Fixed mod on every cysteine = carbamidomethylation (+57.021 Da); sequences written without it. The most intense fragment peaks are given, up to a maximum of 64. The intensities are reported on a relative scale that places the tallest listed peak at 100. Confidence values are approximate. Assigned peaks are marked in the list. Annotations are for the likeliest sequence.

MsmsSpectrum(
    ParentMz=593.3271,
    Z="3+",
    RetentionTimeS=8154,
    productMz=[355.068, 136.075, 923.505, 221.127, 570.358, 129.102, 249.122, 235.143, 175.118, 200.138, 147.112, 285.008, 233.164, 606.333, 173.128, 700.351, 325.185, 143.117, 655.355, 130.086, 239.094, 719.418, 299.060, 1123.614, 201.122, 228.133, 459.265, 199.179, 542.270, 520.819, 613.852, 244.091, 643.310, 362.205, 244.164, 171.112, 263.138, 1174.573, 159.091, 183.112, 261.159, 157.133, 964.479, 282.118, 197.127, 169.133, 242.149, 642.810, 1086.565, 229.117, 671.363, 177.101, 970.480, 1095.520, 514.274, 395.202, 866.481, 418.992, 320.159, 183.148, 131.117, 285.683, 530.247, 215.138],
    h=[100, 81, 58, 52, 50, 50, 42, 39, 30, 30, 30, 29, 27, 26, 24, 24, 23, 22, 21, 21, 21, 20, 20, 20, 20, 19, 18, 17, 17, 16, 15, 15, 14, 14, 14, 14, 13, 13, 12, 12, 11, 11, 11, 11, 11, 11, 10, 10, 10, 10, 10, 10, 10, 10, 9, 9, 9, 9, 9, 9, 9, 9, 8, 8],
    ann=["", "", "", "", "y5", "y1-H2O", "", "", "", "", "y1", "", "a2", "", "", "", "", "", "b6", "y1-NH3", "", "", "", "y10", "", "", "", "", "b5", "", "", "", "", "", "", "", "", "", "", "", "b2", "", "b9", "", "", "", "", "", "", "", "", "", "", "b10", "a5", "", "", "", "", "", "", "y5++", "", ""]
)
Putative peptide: IFGSHLPPDMLPVQVK
Probability: 90%
Other contenders: none
PTMs: none | Matched intensity: 21% | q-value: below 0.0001 | Protein match: Sulfotransferase (LOC115596269, A0A671YQA9) | Location: 101-116 | Protein's organism: Sparus aurata | Observed mass: 1776.959 Da | Residues whose order the peaks leave open: I1-F2, G3-H5, P7-D9, P12-V15

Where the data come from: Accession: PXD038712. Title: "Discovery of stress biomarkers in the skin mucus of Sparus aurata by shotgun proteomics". The origin of the sample is Sparus aurata. Conditions of this sample: material: skin mucus; treatment: hypoxia. Proteins were cut into peptides with trypsin. For these measurements the instrument was Q Exactive.